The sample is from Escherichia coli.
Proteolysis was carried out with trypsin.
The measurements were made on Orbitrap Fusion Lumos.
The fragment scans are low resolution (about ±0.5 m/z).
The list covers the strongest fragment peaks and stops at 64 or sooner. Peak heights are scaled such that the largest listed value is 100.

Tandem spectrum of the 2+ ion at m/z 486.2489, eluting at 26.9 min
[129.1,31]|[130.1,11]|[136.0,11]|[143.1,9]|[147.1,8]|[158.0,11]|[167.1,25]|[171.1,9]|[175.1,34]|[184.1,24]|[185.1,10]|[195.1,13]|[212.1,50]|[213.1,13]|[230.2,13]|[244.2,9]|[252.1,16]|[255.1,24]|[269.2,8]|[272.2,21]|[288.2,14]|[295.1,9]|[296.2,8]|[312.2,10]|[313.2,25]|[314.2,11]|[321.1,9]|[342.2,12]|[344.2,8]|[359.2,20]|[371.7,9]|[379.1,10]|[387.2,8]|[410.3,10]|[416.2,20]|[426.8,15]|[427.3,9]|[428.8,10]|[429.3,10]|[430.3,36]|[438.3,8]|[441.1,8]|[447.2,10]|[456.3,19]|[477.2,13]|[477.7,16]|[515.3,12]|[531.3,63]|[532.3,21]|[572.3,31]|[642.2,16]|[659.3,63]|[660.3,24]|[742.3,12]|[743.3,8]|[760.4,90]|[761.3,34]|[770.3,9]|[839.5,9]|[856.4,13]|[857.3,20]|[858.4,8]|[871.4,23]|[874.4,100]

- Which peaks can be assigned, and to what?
  175.1 -> y1 | 272.2 -> y2 | 359.2 -> y3 | 430.3 -> y4 | 531.3 -> y5 | 659.3 -> y6 | 760.4 -> y7 | 874.4 -> y8 | 212.1 -> b2 | 313.2 -> b3 | 441.1 -> b4 | 158.0 -> y1-NH3 | 255.1 -> y2-NH3 | 342.2 -> y3-NH3 | 856.4 -> y8-H2O | 195.1 -> b2-NH3 | 295.1 -> b3-H2O | 184.1 -> a2 | 477.2 -> parent-H2O²⁺ | 532.3 -> y5+i | 660.3 -> y6+i | 761.3 -> y7+i

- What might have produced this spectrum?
  PNTQTASPR
How sure: 99%

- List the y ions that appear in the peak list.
  y1, y2, y3, y4, y5, y6, y7 and y8.

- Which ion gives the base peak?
  The peak at m/z 874.4 comes from y8, that is, the last 8 residues (NTQTASPR), charge 1+.